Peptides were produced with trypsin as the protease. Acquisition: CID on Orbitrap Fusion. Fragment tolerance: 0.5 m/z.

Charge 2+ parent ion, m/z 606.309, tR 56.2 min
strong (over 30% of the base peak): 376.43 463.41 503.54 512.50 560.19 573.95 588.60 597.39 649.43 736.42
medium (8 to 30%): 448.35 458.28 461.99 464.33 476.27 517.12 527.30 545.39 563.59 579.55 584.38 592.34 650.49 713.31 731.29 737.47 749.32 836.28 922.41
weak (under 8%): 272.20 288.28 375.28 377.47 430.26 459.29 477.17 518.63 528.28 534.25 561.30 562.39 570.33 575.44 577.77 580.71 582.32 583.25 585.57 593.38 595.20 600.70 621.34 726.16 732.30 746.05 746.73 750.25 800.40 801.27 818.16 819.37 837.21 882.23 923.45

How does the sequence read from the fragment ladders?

Precursor m/z 606.309 at 2+ works out to 1210.603 Da neutral mass.

In the y series, reading runs from the C-terminus and begins at water plus a proton (19.018):
y1 376.43: +357.41 = K(+229.16)
y2 463.41: +86.98 = S
y3 592.34: +128.93 = E
y4 649.43: +57.09 = G
y5 736.42: +86.99 = S
y6 922.41: +185.99 = W
From the end of the y ladder to the whole peptide (MH+): 289.20 = perhaps C(+57.02) + E (order unknown)

b ions, from the N-terminus, starting at a proton (1.007):
b(n) 476.27: +475.26 = an unassigned stretch
b(n) 749.32: +273.05 = perhaps C(+57.02) + L/I, or S + W (order unknown)
b(n) 836.28: +86.96 = S
Remainder from the last b ion to MH+ minus water: 357.32 = K(+229.16)

Reading, N- to C-terminus: [289.20 Da]WSGESK(tmt) (unresolved stretches are given as masses).

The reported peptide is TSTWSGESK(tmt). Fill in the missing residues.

289.20 Da is TST, whose residues add up to 289.127.
Its calculated mass is 1210.603 Da, and the precursor gives 1210.603.

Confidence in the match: secure, 99%
Peak identities: 376.43 y_1, 463.41 y_2, 592.34 y_3, 649.43 y_4, 736.42 y_5, 922.41 y_6, 461.99 y_6++, 512.50 y_7++, 476.27 b_4, 749.32 b_7, 836.28 b_8, 575.44 y_3-NH3, 272.20 b_3-H2O, 458.28 b_4-H2O, 545.39 b_5-H2O, 731.29 b_7-H2O, 597.39 precursor-H2O++, 377.47 y_1 isotope, 459.29 b_4-H2O isotope, 464.33 y_2 isotope, 593.38 y_3 isotope, 650.49 y_4 isotope, 732.30 b_7-H2O isotope, 737.47 y_5 isotope, 750.25 b_7 isotope, 837.21 b_8 isotope, 923.45 y_6 isotope